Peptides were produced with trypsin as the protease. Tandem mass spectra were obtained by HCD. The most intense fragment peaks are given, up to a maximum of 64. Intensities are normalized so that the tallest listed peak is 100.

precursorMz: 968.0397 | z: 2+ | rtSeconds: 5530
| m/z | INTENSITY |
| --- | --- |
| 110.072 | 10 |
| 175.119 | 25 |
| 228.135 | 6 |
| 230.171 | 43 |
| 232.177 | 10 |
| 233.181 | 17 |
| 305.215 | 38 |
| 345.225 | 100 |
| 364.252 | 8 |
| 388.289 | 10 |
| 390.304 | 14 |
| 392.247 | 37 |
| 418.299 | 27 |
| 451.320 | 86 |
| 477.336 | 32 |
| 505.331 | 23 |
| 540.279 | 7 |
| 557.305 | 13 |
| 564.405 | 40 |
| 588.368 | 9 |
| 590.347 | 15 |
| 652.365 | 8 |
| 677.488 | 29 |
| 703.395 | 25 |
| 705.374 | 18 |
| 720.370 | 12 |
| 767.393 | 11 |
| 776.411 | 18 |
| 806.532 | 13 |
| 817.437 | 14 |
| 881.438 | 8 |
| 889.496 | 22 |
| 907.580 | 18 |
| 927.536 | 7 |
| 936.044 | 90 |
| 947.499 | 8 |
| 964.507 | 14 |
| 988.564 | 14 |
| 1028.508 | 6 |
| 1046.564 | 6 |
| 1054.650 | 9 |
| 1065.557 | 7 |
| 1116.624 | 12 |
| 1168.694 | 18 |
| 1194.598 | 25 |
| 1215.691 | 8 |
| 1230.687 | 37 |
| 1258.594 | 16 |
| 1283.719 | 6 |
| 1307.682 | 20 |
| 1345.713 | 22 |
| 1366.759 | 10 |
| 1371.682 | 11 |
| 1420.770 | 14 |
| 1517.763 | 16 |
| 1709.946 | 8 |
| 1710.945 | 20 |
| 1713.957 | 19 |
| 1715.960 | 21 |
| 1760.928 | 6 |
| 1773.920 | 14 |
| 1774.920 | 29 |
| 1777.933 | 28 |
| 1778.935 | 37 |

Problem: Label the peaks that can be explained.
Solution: 936.044 parent-CH4SO++, 451.320 y1, 564.405 y2, 305.215 cleaved tag, 392.247 b1, 477.336 a2, 677.488 y3, 1194.598 b8-CH4SO, 703.395 b4-CH4SO, 505.331 b2, 1307.682 b9-CH4SO, 1168.694 y7, 907.580 y5, 1258.594 b8, 964.507 b6-CH4SO, 817.437 b5-CH4SO, 1420.770 b10-CH4SO, 806.532 y4, 767.393 b4, 1371.682 b9, 1366.759 y9-CH4SO, 1054.650 y6, 588.368 b3-CH4SO, 652.365 b3, 364.252 a1, 881.438 b5, 1065.557 b7-CH4SO, 1028.508 b6, 1283.719 y8

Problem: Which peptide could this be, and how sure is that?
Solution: [TMTpro]-SIM[Oxidation]DNFTEIIK[TMTpro] 0.99

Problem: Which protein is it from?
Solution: Mediator of RNA polymerase II transcription subunit 22 (MED22, Q15528, Homo sapiens), residues 28 to 38.

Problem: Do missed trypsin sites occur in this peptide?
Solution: None.

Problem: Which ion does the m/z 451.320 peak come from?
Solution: Peak m/z 451.320 -> y1: the last residue (K), charge 1+.